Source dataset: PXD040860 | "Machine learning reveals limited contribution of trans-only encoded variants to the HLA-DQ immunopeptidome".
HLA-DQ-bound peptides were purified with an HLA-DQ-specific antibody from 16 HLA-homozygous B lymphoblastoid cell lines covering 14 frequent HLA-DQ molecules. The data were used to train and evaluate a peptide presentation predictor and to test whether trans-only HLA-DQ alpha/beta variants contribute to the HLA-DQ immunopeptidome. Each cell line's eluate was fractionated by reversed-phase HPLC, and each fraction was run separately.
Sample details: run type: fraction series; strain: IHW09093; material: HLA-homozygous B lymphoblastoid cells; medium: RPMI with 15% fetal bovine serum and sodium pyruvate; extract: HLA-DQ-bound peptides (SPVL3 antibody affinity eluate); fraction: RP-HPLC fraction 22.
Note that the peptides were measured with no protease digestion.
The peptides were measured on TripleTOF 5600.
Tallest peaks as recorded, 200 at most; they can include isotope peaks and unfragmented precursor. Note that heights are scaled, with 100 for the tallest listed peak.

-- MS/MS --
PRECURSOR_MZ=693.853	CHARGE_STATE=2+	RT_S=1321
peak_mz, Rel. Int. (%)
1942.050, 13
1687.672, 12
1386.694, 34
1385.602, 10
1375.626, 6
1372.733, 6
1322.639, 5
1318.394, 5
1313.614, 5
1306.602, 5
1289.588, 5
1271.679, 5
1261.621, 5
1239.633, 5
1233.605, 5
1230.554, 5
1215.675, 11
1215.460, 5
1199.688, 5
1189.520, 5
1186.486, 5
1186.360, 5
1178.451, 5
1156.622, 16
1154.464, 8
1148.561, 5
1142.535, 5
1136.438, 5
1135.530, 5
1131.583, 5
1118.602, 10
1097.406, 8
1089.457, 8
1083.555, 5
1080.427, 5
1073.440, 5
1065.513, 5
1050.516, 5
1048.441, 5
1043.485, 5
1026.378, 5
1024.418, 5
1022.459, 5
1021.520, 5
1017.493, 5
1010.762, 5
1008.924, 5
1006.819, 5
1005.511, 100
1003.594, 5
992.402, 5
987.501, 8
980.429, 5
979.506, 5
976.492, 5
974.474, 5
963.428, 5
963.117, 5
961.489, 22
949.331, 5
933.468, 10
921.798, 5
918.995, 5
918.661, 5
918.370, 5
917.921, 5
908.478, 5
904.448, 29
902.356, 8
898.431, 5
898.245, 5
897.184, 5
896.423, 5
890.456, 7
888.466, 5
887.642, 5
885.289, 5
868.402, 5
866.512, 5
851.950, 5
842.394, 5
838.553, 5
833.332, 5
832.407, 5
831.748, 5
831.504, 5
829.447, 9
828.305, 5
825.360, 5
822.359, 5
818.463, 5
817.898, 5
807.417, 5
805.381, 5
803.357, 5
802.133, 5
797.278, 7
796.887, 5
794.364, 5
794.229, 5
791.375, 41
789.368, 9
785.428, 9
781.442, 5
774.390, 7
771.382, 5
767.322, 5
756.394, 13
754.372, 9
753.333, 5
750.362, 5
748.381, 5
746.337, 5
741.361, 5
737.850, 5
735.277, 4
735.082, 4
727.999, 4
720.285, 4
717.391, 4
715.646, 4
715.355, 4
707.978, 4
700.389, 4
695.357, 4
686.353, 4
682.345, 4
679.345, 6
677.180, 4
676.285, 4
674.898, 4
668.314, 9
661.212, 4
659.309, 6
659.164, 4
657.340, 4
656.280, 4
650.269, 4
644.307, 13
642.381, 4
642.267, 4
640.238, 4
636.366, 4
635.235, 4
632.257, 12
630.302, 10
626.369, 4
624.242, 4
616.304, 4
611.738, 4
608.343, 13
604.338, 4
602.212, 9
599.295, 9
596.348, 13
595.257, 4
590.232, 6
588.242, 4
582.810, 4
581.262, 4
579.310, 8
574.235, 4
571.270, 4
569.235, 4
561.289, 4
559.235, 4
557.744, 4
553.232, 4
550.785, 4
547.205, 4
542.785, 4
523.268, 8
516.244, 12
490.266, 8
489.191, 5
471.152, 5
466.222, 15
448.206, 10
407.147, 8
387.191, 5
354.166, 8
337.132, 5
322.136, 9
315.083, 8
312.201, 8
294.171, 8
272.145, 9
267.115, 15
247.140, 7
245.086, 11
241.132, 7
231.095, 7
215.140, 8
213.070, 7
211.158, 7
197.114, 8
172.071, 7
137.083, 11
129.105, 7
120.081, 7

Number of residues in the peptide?
Peptide length = 12 residues.

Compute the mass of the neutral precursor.
The calculation (m/z − 1.00728) × 2 returns 1385.691 Da.

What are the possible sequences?
GNPITIFQERDP 99%

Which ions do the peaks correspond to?
120.081 imm. F; 172.071 b2; 231.095 y2; 241.132 a3; 387.191 y3; 466.222 b5-NH3; 490.266 internal TIFQ; 516.244 y4; 550.785 y9-H2O++; 561.289 internal FQER; 579.310 b6-NH3; 596.348 b6; 608.343 y10++; 644.307 y5; 791.375 y6; 904.448 y7; 987.501 y8-H2O; 1005.511 y8; 1118.602 y9; 1156.622 b10; 1215.675 y10; 1271.679 b11